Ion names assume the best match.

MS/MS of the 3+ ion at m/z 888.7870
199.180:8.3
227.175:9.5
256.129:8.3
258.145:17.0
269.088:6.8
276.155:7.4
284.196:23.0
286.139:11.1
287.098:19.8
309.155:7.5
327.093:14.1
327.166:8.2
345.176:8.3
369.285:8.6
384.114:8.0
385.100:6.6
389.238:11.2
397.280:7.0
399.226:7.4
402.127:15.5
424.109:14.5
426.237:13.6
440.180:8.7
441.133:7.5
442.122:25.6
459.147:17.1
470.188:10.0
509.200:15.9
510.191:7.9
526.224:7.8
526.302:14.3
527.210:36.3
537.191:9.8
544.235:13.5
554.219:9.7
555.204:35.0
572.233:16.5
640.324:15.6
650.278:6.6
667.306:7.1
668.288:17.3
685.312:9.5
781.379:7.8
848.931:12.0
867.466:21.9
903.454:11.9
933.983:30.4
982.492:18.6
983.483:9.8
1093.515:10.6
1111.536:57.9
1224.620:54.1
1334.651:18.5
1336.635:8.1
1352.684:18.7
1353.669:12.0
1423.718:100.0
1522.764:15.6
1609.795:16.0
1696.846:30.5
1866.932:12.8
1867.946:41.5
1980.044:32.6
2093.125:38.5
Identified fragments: 276.155 [y2]; 389.238 [y3]; 526.302 [y4]; 867.466 [y7]; 982.492 [y8]; 1111.536 [y9]; 1224.620 [y10]; 1352.684 [y11]; 1423.718 [y12]; 1522.764 [y13]; 1609.795 [y14]; 1696.846 [y15]; 848.931 [y15²⁺]; 1866.932 [y17]; 933.983 [y17²⁺]; 1980.044 [y18]; 2093.125 [y19]; 287.098 [b3]; 402.127 [b4]; 459.147 [b5]; 572.233 [b6]; 685.312 [b7]; 258.145 [y2-H2O]; 1093.515 [y9-H2O]; 1334.651 [y11-H2O]; 269.088 [b3-H2O]; 384.114 [b4-H2O]; 385.100 [b4-NH3]; 441.133 [b5-H2O]; 442.122 [b5-NH3]; 554.219 [b6-H2O]; 555.204 [b6-NH3]; 667.306 [b7-H2O]; 668.288 [b7-NH3]; 781.379 [b8-NH3]; 544.235 [a6]; 199.180 [internal-IL-CO]; 227.175 [internal-IL]; 284.196 [internal-GIL]; 286.139 [internal-DGI]; 345.176 [internal-GISS]; 397.280 [internal-GILI]; 399.226 [internal-DGIL]
Likeliest peptide: DGNDGILIGISSVAQLEDNLNHLEK, almost certain
Chemical formula: C113H186N32O42 | Monoisotopic mass: 2663.3402 Da | Precursor mass error: -0.4 ppm | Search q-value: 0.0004 | Residues the ladder does not order: D1-N3, G9-I10, N19-N21, E24-K25

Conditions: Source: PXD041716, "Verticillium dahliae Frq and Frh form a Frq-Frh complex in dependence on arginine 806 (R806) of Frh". Taxon: Verticillium dahliae JR2. Sample conditions: strain: JR2; material: mycelium; medium: simulated xylem medium; time: 2 days; extract: GFP pull-down eluate. Proteolysis was carried out with trypsin. Measurements were performed with Q Exactive HF as the instrument. Peaks come from MaxQuant's processed lists, in which most multiply charged fragments are given as 1+.